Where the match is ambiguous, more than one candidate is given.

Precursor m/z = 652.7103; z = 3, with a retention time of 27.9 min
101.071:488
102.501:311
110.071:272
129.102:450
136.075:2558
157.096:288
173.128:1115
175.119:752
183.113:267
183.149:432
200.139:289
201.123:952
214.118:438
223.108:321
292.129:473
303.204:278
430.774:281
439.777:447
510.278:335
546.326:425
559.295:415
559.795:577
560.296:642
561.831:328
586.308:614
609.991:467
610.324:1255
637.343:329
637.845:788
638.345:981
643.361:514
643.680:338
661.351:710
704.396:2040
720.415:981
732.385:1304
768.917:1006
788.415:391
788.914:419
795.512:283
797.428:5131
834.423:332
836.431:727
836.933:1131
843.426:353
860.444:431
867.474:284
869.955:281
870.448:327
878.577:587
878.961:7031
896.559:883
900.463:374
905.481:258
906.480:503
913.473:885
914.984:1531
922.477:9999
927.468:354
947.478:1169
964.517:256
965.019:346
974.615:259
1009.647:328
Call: LLRIPTTTLSQADSGVGVK (confidence 90%)
PTMs: none
Precursor error: +2.0 ppm
Intensity explained: 14%
Protein: 3-dehydroquinate synthase (Amuc_0671, B2UPX3)
Protein positions: 136-154
Protein's organism: Akkermansia muciniphila
Residues the ladder does not order: L1-T7, S14-V16, G17-K19
Fragment assignments: 101.071: immonium Q | 129.102: y1-H2O | 303.204: y3 | 439.777: b8-H2O 2+ | 546.326: y6 | 661.351: y7 | 732.385: y8 | 768.917: b15-H2O 2+ | 795.512: b7 | 843.426: y9-NH3 | 860.444: y9 | 896.559: b8 | 947.478: y10 | 1009.647: b9

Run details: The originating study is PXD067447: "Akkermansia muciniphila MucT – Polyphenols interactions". Sample origin: Akkermansia muciniphila ATCC BAA-835. Sample conditions: strain: MucT (ATCC BAA-835); material: cells; medium: basal medium; treatment: vehicle control; time: 21 h. Protein cleavage by trypsin. Acquisition details: instrument Orbitrap Exploris 480, fragmentation HCD.